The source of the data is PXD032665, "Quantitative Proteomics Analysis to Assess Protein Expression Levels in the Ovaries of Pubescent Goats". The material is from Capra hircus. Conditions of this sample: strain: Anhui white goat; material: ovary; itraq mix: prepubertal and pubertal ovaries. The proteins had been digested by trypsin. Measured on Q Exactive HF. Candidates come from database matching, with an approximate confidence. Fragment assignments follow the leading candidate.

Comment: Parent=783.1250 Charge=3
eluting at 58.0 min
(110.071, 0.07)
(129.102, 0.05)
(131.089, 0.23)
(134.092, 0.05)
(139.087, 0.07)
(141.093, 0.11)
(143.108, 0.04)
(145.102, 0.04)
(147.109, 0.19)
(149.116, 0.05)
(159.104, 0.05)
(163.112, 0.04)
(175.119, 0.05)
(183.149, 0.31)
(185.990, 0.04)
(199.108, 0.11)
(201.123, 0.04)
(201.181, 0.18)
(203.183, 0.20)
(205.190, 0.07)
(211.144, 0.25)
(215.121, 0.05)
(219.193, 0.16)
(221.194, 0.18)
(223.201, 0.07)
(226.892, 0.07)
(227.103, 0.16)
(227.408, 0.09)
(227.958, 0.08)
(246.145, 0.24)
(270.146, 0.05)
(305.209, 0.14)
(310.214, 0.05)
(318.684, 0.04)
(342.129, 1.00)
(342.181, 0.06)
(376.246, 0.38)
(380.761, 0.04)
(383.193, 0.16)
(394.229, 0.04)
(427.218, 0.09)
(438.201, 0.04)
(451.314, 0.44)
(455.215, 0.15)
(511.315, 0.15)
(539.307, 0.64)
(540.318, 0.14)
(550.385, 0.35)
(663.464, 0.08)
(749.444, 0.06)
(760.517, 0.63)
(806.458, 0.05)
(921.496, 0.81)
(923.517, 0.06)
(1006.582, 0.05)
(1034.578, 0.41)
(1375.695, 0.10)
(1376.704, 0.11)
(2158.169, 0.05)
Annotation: 183.15 = int. PL-CO | 211.14 = int. PL | 305.21 = whole tag | 342.13 = int. PED | 376.25 = b1 | 380.76 = y4++ | 451.31 = y1 | 511.32 = a2 | 539.31 = b2 | 550.39 = y2 | 663.46 = y3 | 749.44 = b4 | 760.52 = y4 | 806.46 = b5 | 921.50 = b6 | 1006.58 = a7 | 1034.58 = b7 | 1375.70 = b10 | 1376.70 = b10 isotope
Interpretation: (itraq8)-AYPLGDIPEDLVPLVK(itraq8) (confident)
Elemental formula: C96[13C]14H179N23[15N]2O30
Precursor error: -5.5 ppm
Matched intensity: 62%
Bond coverage: 11 of 15
Observed mass: 2346.353 Da
Residues whose order the peaks leave open: P3-L4, P8-D10, L11-V12